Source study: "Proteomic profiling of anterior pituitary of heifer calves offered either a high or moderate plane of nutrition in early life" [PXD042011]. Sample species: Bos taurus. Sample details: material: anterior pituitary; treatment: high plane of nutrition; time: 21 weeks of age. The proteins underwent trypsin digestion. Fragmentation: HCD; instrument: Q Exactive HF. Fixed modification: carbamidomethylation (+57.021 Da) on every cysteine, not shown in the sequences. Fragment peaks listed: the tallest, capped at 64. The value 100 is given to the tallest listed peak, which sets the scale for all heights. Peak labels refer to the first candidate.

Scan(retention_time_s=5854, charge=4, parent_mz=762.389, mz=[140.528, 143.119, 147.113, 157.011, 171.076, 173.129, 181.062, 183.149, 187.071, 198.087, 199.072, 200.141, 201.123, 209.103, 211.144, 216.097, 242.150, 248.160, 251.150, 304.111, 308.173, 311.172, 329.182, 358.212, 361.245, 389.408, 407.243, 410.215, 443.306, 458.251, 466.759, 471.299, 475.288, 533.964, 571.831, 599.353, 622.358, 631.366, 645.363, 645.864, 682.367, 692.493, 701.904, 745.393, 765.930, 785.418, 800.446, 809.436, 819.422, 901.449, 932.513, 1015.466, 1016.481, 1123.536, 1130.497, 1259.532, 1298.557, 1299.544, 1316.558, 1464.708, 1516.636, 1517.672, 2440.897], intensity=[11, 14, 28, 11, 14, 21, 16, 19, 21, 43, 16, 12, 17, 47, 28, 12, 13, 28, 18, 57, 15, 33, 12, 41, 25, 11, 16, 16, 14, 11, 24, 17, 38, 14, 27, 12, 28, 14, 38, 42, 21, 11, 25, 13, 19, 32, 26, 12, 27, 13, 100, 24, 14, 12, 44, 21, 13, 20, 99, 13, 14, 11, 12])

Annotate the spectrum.
ion	m/z
y1	147.113
int SI-CO	173.129
int IP-CO	183.149
int GE	187.071
int QS-H2O	198.087
int SI	201.123
b2	209.103
int IP	211.144
int QS	216.097
int LQ	242.150
y2	248.160
int HI	251.150
b3	308.173
int LQS-H2O	311.172
int LQS	329.182
int PLF	358.212
y3	361.245
b4	407.243
b7++	410.215
b8-NH3++	458.251
b8++	466.759
int IPLF	471.299
y4	475.288
b10++	571.831
int PLFLQ	599.353
y5	622.358
b11++	645.363
b11++ isotope	645.864
b6	682.367
b12++	701.904
b13++	765.930
y6	785.418
b14-H2O++	800.446
b14++	809.436
b7	819.422
b8	932.513
y8	1015.466
y9	1130.497
y10	1259.532
y11-H2O	1298.557
y11-NH3	1299.544
y11	1316.558

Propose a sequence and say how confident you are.
HAVVFQHIPLFLQSIGEDDDYFNLTK [very strong]

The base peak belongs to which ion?
You are looking at b8 at m/z 932.513, which corresponds to the first 8 residues (HAVVFQHI), charge 1+.

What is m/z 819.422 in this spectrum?
That peak, m/z 819.422, is b7: the first 7 residues (HAVVFQH), charge 1+.

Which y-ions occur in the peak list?
y1, y2, y3, y4, y5, y6, y8, y9, y10 and y11.

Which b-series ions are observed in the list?
b2, b3, b4, b6, b7, b8, b10, b11, b12, b13 and b14.